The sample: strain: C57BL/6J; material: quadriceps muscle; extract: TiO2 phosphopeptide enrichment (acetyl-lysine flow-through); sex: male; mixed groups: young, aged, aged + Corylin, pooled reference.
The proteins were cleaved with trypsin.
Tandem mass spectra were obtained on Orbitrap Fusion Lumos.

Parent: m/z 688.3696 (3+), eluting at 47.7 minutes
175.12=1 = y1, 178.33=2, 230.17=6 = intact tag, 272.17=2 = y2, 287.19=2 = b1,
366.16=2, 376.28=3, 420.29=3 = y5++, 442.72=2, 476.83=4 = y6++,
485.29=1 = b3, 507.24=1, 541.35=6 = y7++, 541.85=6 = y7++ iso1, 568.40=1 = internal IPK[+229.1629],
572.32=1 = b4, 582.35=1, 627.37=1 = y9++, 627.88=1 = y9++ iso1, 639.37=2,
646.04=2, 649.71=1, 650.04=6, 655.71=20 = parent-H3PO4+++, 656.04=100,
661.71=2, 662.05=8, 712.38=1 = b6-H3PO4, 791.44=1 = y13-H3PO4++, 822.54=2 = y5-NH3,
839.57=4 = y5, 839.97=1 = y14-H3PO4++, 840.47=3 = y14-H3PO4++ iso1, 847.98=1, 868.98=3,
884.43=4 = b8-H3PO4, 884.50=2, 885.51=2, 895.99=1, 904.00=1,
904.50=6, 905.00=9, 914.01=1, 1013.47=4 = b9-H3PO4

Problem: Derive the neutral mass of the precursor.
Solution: Take the m/z, subtract 1.00728, multiply what remains by 3, and you get 2062.087 Da.

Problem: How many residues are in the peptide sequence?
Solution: Number of residues: 15.

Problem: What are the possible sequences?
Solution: [+229.1629]-GPTSAS[+79.9663]GDEIPK[+229.1629]LPR
Chance of being right: 0.95

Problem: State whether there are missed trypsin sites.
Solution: The sequence shows 1: after K12.

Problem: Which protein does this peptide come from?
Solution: RNA-binding protein FXR1 (Fxr1, Q61584), residues 638 to 652.

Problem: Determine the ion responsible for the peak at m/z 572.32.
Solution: It is b4 at m/z 572.32: the first 4 residues (GPTS), charge 1+.